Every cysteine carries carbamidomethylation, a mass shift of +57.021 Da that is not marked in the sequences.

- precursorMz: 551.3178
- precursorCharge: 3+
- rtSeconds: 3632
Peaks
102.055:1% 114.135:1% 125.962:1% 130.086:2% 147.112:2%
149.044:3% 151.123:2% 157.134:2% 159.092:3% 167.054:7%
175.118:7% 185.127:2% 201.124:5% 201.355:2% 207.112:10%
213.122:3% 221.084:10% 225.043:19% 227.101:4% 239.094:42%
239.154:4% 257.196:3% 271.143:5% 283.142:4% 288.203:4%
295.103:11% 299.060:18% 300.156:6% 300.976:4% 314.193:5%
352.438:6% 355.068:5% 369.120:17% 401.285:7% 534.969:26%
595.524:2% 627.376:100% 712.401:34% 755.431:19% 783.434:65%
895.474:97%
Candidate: LLDRVDALEPELLR 90%
Molecular formula: C73H126N20O23
Calculated mass: 1650.9305 Da
Error: +0.7 ppm
Explained intensity: 40%
Species: Chlamydomonas reinhardtii
Measured neutral mass: 1650.932 Da
Ions assigned: 627.376 -> y5, 783.434 -> b7, 712.401 -> b6, 401.285 -> y3, 175.118 -> y1, 300.156 -> DAL internal, 314.193 -> y5^2+, 288.203 -> y2, 102.055 -> E immonium

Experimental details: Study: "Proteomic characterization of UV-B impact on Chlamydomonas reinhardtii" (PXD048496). Species sampled: Chlamydomonas reinhardtii. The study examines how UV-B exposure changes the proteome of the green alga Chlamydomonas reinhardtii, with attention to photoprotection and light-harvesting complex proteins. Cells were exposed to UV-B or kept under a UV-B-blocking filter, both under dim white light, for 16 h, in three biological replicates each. Conditions of this sample: material: cells, membrane-enriched pellet; treatment: control (UV-B blocked); time: 16 h; medium: High Salt Medium. Proteins were digested with trypsin. Note that the instrument was Q Exactive HF.